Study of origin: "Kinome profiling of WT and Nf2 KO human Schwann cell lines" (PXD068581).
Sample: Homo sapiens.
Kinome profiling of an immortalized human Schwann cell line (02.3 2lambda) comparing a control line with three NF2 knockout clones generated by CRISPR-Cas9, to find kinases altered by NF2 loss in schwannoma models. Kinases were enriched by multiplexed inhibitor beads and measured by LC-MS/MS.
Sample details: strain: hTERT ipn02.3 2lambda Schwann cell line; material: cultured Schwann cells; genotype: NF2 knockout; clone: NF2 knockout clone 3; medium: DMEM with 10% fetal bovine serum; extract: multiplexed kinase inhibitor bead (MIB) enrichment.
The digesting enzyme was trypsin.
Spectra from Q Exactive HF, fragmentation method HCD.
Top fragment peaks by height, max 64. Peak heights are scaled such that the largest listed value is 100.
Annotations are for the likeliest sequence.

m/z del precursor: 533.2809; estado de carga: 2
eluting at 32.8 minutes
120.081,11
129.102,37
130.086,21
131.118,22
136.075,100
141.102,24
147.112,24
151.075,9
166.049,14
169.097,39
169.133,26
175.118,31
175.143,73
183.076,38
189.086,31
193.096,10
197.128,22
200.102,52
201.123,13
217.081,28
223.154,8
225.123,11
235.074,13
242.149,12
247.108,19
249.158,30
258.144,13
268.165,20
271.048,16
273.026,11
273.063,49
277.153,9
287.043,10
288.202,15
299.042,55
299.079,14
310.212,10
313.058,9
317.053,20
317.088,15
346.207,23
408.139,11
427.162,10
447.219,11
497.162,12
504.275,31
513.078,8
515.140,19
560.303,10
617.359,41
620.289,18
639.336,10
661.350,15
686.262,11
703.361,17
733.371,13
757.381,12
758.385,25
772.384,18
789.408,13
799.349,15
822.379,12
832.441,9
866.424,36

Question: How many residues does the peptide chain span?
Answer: Peptide length = 9 residues.

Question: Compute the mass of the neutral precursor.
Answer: The m/z less the proton mass (1.00728), all multiplied by 2, is 1064.547 Da.

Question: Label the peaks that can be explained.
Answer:
- 147.112: y1
- 447.219: y4
- 560.303: y5
- 661.350: y6
- 789.408: y7
- 277.153: b2
- 129.102: y1-H2O
- 130.086: y1-NH3
- 772.384: y7-NH3
- 249.158: a2
- 136.075: Imm-Y

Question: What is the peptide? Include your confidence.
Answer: LYQTLNEGK (99%)

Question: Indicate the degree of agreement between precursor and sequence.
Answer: The theoretical m/z is 533.2824, which gives an error of -2.8 ppm.

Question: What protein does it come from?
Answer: Nesprin-2 (SYNE2, Q8WXH0), residues 4895 to 4903.